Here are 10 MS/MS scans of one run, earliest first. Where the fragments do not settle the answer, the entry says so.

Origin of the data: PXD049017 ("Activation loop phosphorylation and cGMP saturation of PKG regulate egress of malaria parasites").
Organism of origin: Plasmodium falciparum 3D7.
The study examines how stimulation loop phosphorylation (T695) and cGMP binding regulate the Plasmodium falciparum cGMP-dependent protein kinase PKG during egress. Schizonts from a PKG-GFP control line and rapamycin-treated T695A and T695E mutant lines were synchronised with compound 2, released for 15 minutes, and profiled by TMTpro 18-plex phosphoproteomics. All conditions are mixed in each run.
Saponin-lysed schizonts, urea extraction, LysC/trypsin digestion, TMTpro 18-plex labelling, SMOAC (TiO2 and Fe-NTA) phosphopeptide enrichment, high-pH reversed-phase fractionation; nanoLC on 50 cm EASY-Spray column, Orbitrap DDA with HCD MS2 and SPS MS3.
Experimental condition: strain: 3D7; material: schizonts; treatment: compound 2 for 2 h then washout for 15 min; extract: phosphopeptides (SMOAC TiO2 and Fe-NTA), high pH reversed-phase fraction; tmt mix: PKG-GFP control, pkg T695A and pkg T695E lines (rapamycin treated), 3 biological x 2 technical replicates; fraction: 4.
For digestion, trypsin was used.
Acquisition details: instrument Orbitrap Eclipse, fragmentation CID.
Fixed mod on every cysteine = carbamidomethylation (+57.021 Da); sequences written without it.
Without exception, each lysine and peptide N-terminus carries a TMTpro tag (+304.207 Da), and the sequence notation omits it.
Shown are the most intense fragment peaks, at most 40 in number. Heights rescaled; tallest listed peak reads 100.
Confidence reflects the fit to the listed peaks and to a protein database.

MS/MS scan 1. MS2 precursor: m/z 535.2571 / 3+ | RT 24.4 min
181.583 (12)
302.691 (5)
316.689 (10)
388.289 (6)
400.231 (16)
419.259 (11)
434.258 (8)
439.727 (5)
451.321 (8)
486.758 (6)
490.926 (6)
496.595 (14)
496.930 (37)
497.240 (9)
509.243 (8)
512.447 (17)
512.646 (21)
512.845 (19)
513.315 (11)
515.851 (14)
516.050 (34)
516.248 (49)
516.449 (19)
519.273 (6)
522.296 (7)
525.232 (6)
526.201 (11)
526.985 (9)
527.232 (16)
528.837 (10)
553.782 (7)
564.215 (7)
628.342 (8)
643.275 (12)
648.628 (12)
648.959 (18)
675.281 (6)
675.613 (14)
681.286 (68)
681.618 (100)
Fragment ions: {"400.231": "y4", "434.258": "b1", "439.727": "b5-H3PO4^2+", "497.240": "b6-H3PO4^2+", "513.315": "y5", "553.782": "b7-H3PO4^2+", "628.342": "y6"}
Suggested sequence: EHS(+79.97)THDLPAGR 0.65; EHST(+79.97)HDLPAGR 0.25

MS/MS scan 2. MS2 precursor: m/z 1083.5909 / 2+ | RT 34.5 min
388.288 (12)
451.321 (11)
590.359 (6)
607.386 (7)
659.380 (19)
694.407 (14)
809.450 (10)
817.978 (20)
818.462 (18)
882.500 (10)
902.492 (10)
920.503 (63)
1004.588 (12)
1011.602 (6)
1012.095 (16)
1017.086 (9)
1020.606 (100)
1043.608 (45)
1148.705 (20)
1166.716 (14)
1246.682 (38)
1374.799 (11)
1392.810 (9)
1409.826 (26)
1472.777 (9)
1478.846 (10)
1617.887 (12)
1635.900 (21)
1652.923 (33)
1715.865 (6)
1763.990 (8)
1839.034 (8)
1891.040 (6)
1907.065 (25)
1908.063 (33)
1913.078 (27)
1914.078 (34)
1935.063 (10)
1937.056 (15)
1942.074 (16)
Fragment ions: {"451.321": "y1", "590.359": "b2", "659.380": "b3-H3PO4", "694.407": "y3", "809.450": "b9-H3PO4^2+", "817.978": "y9-H3PO4^2+", "902.492": "y5-H2O", "920.503": "y5", "1148.705": "b5-H3PO4", "1246.682": "b5", "1374.799": "b7-H3PO4", "1392.810": "y7-NH3", "1409.826": "y7", "1472.777": "b7", "1478.846": "y8-H3PO4", "1617.887": "b9-H3PO4", "1715.865": "b9"}
Suggested sequence: ERS(+79.97)GKPENEK 0.99
Intensity explained: 38%

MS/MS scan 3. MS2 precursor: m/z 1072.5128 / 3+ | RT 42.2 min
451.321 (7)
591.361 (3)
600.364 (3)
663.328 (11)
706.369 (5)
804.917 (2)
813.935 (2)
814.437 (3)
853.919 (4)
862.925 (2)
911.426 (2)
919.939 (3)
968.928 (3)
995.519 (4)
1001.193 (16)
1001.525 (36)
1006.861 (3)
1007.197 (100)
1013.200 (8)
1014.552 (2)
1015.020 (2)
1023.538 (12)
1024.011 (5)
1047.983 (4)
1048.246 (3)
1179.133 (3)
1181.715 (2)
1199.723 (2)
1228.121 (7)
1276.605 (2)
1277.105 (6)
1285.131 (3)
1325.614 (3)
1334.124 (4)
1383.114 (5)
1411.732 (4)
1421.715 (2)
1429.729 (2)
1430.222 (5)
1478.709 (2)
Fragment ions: {"451.321": "y1", "591.361": "y5-H3PO4^2+", "663.328": "b3", "706.369": "b7^2+", "853.919": "y9-H3PO4^2+", "919.939": "b11-H3PO4^2+", "968.928": "b11^2+", "1181.715": "y5-H3PO4", "1228.121": "y13-H3PO4^2+", "1276.605": "b14-H3PO4^2+", "1277.105": "y13^2+", "1334.124": "b15-H3PO4^2+", "1383.114": "b15^2+", "1411.732": "b7"}
Suggested sequence: ENDSKNDS(+79.97)ENDS(+79.97)KNDK 0.85; anything else 0.15
Intensity explained: 22%

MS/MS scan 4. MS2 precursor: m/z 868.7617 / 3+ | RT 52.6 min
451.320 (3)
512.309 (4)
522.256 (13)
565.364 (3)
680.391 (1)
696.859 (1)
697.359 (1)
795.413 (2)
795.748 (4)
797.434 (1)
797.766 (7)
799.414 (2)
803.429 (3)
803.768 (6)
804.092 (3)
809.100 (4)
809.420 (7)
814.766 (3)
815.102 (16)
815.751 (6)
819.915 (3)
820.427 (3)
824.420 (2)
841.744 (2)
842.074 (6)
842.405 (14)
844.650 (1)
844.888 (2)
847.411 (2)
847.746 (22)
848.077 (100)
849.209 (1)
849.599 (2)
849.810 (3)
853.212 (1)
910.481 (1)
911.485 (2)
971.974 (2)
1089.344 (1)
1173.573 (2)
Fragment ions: {"451.320": "y1", "512.309": "b4^2+", "565.364": "y2", "680.391": "y3", "910.481": "y5"}
Suggested sequence: KGNDLS(+79.97)EM(+15.99)DTEDNK 0.85; KGNDLSEM(+15.99)DT(+79.97)EDNK 0.05
Intensity explained: 5%

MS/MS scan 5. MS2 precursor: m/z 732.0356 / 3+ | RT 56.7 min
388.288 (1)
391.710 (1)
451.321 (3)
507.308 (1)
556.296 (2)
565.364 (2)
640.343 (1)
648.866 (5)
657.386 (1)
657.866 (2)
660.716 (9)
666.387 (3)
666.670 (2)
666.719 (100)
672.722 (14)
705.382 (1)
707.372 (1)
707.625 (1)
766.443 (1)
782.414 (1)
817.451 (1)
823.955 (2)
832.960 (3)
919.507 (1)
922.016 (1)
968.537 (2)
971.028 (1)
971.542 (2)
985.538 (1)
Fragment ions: {"451.321": "y1", "507.308": "b6-H3PO4^2+", "556.296": "b6^2+", "565.364": "y2", "640.343": "b8-H3PO4^2+", "817.451": "y4", "985.538": "y6-H3PO4"}
Suggested sequence: IRLS(+79.97)QES(+79.97)VDHNK 0.90
Intensity explained: 7%

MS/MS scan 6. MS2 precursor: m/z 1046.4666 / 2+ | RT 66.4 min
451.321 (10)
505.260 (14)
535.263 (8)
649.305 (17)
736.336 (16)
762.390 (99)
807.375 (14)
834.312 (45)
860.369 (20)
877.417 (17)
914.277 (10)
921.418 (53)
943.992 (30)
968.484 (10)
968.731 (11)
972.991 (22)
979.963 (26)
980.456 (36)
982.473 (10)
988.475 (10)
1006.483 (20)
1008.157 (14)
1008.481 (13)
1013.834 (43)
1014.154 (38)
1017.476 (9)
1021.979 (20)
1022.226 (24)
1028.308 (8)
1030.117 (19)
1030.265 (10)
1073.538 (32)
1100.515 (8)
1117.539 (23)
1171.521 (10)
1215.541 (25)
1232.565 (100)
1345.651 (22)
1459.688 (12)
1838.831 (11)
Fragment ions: {"535.263": "y5-H3PO4", "649.305": "y6-H3PO4", "762.390": "y7-H3PO4", "807.375": "b4", "860.369": "y7", "877.417": "y8-H3PO4", "921.418": "b5", "1073.538": "y10-H3PO4", "1100.515": "b7-NH3", "1117.539": "b7", "1171.521": "y10", "1215.541": "b8-NH3", "1232.565": "b8", "1345.651": "b9", "1459.688": "b10"}
Suggested sequence: CNNNNPVDINGS(+79.97)FSR 0.45; CNNNNPVDINGSFS(+79.97)R 0.40

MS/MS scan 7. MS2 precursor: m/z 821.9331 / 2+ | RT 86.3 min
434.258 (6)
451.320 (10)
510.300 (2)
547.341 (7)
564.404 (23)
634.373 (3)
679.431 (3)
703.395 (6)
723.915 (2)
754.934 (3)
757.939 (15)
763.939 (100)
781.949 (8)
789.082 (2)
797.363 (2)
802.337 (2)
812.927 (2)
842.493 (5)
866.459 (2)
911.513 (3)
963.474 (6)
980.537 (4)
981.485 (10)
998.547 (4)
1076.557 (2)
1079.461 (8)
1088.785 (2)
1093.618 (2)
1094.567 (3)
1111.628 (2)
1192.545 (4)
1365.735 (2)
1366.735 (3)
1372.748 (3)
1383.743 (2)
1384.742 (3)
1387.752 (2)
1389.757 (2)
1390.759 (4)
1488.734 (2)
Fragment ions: {"434.258": "b1", "451.320": "y1", "547.341": "b2", "564.404": "y2", "634.373": "b3", "679.431": "y3", "703.395": "b4-H3PO4", "812.927": "prec-H2O^2+", "842.493": "y4", "866.459": "b5-H3PO4", "911.513": "y5-H3PO4", "981.485": "b6-H3PO4", "998.547": "y6-H3PO4", "1079.461": "b6", "1094.567": "b7-H3PO4", "1111.628": "y7-H3PO4", "1192.545": "b7"}
Suggested sequence: ELSS(+79.97)YDIK 0.98
Intensity explained: 36%

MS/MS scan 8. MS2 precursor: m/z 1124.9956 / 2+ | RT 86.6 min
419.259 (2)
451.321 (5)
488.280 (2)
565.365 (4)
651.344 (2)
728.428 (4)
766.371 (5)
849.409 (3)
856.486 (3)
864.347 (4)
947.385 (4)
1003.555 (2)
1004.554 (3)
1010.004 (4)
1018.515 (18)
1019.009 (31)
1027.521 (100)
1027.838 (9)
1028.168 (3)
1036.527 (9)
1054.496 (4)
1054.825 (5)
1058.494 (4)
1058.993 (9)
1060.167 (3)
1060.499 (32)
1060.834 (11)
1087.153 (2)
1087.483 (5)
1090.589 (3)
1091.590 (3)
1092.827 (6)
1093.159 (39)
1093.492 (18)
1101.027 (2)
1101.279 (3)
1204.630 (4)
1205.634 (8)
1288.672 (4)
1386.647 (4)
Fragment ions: {"419.259": "b1", "451.321": "y1", "488.280": "b2-H3PO4", "565.365": "y2", "651.344": "b3-H3PO4", "728.428": "y3", "766.371": "b4-H3PO4", "856.486": "y4", "864.347": "b4", "947.385": "b5-H3PO4", "1003.555": "y5", "1004.554": "y5 13C", "1090.589": "y6", "1091.590": "y6 13C", "1204.630": "y7"}
Suggested sequence: NS(+79.97)YDT(+79.97)NSFQYNK 0.90
Intensity explained: 13%

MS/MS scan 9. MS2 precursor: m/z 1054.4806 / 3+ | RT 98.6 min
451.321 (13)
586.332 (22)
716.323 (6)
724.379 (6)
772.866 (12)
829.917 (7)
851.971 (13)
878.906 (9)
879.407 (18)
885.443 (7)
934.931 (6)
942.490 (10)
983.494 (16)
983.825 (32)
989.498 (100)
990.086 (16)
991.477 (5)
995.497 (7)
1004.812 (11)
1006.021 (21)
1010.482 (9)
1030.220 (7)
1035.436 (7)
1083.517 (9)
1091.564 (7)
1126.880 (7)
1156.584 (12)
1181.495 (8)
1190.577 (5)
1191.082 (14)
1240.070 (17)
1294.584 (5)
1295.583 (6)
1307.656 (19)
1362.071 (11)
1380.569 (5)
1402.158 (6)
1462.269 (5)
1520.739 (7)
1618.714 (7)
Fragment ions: {"586.332": "y5", "716.323": "y12^2+", "772.866": "y13^2+", "829.917": "y15-H3PO4^2+", "878.906": "y15^2+", "879.407": "y15^2+ 13C", "885.443": "b13-H3PO4^2+", "1010.482": "b15-H2O^2+", "1083.517": "b16^2+", "1091.564": "b7", "1181.495": "y10", "1294.584": "y11", "1295.583": "y11 13C", "1307.656": "b9-H3PO4"}
Suggested sequence: ENLQTSNFS(+79.97)PDIHIGQENS(+79.97)PNISR 0.85; anything else 0.15
Intensity explained: 28%

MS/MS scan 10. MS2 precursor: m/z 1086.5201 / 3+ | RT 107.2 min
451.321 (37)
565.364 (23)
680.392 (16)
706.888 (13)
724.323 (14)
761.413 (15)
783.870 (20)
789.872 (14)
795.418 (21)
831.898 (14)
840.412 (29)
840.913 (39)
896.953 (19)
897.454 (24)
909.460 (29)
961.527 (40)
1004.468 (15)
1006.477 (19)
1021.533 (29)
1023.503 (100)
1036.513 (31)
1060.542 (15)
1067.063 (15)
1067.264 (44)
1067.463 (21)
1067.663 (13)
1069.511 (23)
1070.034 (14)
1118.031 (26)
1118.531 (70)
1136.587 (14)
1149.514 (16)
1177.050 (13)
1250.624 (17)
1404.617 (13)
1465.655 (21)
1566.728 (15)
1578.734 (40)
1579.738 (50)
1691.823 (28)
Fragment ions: {"451.321": "y1", "565.364": "y2", "680.392": "y3", "761.413": "b4", "783.870": "y11^2+", "795.418": "y4", "831.898": "y12-NH3^2+", "840.412": "y12^2+", "840.913": "y12^2+ 13C", "896.953": "y13^2+", "897.454": "y13^2+ 13C", "909.460": "y5", "961.527": "b6", "1006.477": "y6-NH3", "1023.503": "y6", "1136.587": "y7", "1250.624": "y8", "1465.655": "b10", "1566.728": "y11", "1578.734": "b11", "1579.738": "b11 13C", "1691.823": "b12"}
Suggested sequence: DNINSLSS(+79.97)SYILDNSNINNDDNK 0.30; DNINSLSSSY(+79.97)ILDNSNINNDDNK 0.25; DNINSLS(+79.97)SSYILDNSNINNDDNK 0.20; DNINSLSSS(+79.97)YILDNSNINNDDNK 0.20